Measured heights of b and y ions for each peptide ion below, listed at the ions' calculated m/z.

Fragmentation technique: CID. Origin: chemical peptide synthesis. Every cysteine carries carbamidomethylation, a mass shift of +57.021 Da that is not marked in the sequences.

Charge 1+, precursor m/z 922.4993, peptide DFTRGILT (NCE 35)
364.1503: 100 [b3], 520.2514: 1000 [b4], 559.3562: 300 [y5], 577.2729: 200 [b5],
660.4039: 600 [y6], 690.3569: 1100 [b6], 803.4410: 4799 [b7], 807.4723: 9999 [y7]

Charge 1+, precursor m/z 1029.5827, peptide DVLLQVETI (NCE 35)
328.1867: 500 [b3], 441.2708: 900 [b4], 569.3293: 1300 [b5], 589.3192: 800 [y5],
668.3978: 4299 [b6], 702.4033: 700 [y6], 797.4404: 5097 [b7], 815.4873: 500 [y7],
898.4880: 9999 [b8]

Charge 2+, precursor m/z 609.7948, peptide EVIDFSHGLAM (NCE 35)
221.0954: 5497 [y2], 229.1183: 1400 [b2], 334.1795: 200 [y3], 342.2024: 500 [b3],
381.6838: 200 [y7++], 391.2010: 400 [y4], 439.1973: 1700 [y8++], 443.2087: 200 [b8++],
457.2293: 700 [b4], 495.7393: 2900 [y9++], 499.7507: 1400 [b9++], 528.2599: 800 [y5],
535.2693: 6498 [b10++], 545.2735: 500 [y10++], 615.2919: 400 [y6], 691.3297: 200 [b6],
762.3604: 1800 [y7], 828.3887: 300 [b7], 877.3873: 4299 [y8], 885.4101: 200 [b8],
990.4713: 3701 [y9], 998.4942: 9999 [b9], 1069.5312: 5497 [b10]

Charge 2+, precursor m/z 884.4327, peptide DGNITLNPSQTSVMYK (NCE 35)
287.0986: 400 [b3], 310.1761: 300 [y2], 400.1827: 400 [b4], 441.2166: 800 [y3],
501.2303: 400 [b5], 540.2850: 200 [y4], 577.7792: 200 [y10++], 614.3144: 1000 [b6],
627.3171: 400 [y5], 684.8450: 100 [y12++], 728.3574: 2300 [b7], 741.3871: 400 [y13++],
826.9193: 100 [y15++], 856.4233: 700 [y7], 943.4553: 300 [y8], 1040.5081: 9999 [y9],
1141.5483: 200 [b11], 1154.5510: 6899 [y10], 1228.5804: 100 [b12], 1267.6351: 1600 [y11],
1327.6488: 500 [b13], 1368.6827: 2900 [y12], 1458.6893: 400 [b14], 1621.7527: 400 [b15]

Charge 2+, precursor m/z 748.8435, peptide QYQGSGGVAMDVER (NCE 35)
292.1292: 500 [b2], 304.1616: 900 [y2], 403.2299: 3000 [y3], 420.1878: 900 [b3],
477.2092: 300 [b4], 518.2569: 3999 [y4], 539.2533: 200 [y11++], 564.2413: 300 [b5],
603.2826: 1600 [y12++], 621.2627: 300 [b6], 649.2974: 3401 [y5], 678.2842: 200 [b7],
684.8143: 900 [y13++], 720.3345: 9999 [y6], 777.3526: 700 [b8], 819.4029: 1000 [y7],
848.3897: 300 [b9], 876.4244: 2300 [y8], 933.4459: 4199 [y9], 979.4302: 700 [b10],
1020.4778: 1400 [y10], 1077.4994: 5297 [y11], 1094.4572: 500 [b11], 1193.5255: 200 [b12],
1205.5579: 1800 [y12], 1322.5681: 500 [b13]

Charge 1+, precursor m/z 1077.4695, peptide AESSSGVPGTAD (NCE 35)
460.2038: 9999 [y5], 559.2722: 300 [y6], 616.2937: 200 [y7], 618.2729: 900 [b7],
703.3257: 200 [y8], 715.3257: 100 [b8], 772.3472: 200 [b9], 790.3577: 200 [y9],
873.3948: 1400 [b10], 877.3898: 500 [y10], 944.4319: 2400 [b11]

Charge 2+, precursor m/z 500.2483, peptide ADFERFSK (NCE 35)
187.0713: 200 [b2], 234.1448: 200 [y2], 334.1397: 200 [b3], 381.2133: 300 [y3],
407.2163: 9999 [y6++], 427.1956: 100 [b7++], 463.1823: 200 [b4], 464.7298: 1300 [y7++],
537.3143: 1100 [y4], 619.2834: 300 [b5], 666.3569: 600 [y5], 766.3519: 500 [b6],
813.4254: 700 [y6], 853.3839: 1100 [b7]

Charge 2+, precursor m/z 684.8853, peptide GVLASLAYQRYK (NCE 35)
270.1812: 1300 [b3], 310.1761: 700 [y2], 341.2183: 700 [b4], 414.7218: 300 [y6++],
428.2504: 800 [b5], 466.2773: 1999 [y3], 471.2638: 600 [y7++], 514.7798: 2400 [y8++],
530.3009: 600 [b10++], 541.3344: 1000 [b6], 550.2984: 4199 [y9++], 594.3358: 3999 [y4],
606.8404: 7499 [y10++], 611.8326: 200 [b11++], 612.3715: 800 [b7], 656.3746: 1300 [y11++],
757.3992: 7499 [y5], 775.4349: 400 [b8], 828.4363: 9999 [y6], 903.4935: 400 [b9],
941.5203: 3501 [y7], 1028.5524: 5898 [y8], 1059.5946: 1999 [b10], 1099.5895: 2500 [y9],
1212.6736: 600 [y10], 1222.6578: 1300 [b11]

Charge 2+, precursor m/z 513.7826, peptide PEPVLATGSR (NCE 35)
227.1026: 2900 [b2], 319.1725: 300 [y3], 400.7349: 4899 [y8++], 420.2201: 500 [y4],
423.2238: 300 [b4], 465.2562: 100 [y9++], 491.2572: 900 [y5], 536.3079: 400 [b5],
604.3413: 1000 [y6], 607.3450: 300 [b6], 703.4097: 200 [y7], 708.3926: 100 [b7],
800.4625: 9999 [y8]